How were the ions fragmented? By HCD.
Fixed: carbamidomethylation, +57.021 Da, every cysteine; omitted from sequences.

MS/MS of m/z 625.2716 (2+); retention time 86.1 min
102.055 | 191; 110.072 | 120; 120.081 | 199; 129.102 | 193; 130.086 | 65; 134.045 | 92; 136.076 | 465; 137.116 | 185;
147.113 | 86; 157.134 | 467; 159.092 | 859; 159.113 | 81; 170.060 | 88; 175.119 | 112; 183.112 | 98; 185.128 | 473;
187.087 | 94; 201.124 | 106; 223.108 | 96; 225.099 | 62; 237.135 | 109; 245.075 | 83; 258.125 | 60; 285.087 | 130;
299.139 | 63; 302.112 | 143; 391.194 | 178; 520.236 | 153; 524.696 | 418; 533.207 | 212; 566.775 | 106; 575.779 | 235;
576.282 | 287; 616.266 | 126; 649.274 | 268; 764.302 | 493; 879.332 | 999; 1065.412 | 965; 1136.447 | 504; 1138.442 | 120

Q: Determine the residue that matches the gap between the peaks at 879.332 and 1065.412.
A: The gap is 186.080, which matches tryptophan (W), residue mass 186.079.

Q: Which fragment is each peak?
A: {"y1": 134.05, "y3": 391.19, "y4": 520.24, "y5": 649.27, "y6": 764.30, "y7": 879.33, "y8": 1065.41, "y8++": 533.21, "y9": 1136.45, "b2": 185.13, "y8-NH3++": 524.70, "a2": 157.13, "prec-H2O++": 616.27, "int. DE": 245.08, "int. AW": 258.13, "int. WD": 302.11, "imm. E": 102.06, "imm. W": 159.09}

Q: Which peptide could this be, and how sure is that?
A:
* IAWDDEETRD - near certain, 99%

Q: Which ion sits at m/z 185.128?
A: Peak m/z 185.128 -> b2: the first 2 residues (IA), charge 1+.

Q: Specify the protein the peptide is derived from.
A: Propionyl-CoA carboxylase alpha chain, mitochondrial (PCCA, P05165), residues 231 to 240.